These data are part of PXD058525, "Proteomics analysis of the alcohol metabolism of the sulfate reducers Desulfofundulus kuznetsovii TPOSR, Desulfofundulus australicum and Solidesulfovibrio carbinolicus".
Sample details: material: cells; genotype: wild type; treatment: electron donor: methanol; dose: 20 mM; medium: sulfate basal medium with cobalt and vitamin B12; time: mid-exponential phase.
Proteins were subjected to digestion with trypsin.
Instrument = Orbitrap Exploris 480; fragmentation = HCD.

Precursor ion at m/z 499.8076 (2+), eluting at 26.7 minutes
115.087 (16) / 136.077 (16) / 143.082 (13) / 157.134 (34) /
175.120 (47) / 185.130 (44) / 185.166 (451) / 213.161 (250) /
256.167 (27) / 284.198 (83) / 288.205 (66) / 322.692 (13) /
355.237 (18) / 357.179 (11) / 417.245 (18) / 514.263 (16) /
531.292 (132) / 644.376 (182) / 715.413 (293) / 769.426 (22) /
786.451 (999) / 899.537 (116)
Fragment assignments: y1 (175.120) | y2 (288.205) | y3 (417.245) | y4 (531.292) | y5 (644.376) | y5++ (322.692) | y6 (715.413) | y7 (786.451) | y8 (899.537) | b2 (213.161) | b3 (284.198) | b4 (355.237) | y4-NH3 (514.263) | y7-NH3 (769.426) | a2 (185.166) | internal AA-CO (115.087) | internal AA (143.082) | internal LA-CO (157.134) | internal LA (185.130) | internal LAA (256.167) | internal LNE (357.179)
Best candidate: VLAALNEIR
ID confidence: 0.99
Formula: C44H79N13O13 | Bonds covered: 8 of 8 | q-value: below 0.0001